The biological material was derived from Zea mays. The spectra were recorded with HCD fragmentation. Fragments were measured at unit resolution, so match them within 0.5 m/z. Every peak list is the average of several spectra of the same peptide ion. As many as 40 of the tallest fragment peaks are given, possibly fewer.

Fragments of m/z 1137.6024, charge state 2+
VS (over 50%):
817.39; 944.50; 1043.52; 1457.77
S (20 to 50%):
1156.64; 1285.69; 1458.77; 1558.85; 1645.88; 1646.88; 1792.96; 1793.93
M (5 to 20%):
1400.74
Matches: {"PTIAVFSTGDELVQPATATLSR": "strong"}
Modifications: none
Matched intensity: 92%
Bond coverage: 9 of 21
Fragment ions: {"b8": 817.39, "y9": 944.50, "y10": 1043.52, "y11": 1156.64, "y12": 1285.69, "y13": 1400.74, "y14": 1457.77, "y15": 1558.85, "y16": 1645.88, "y16 iso1": 1646.88, "y17": 1792.96, "y17 iso1": 1793.93}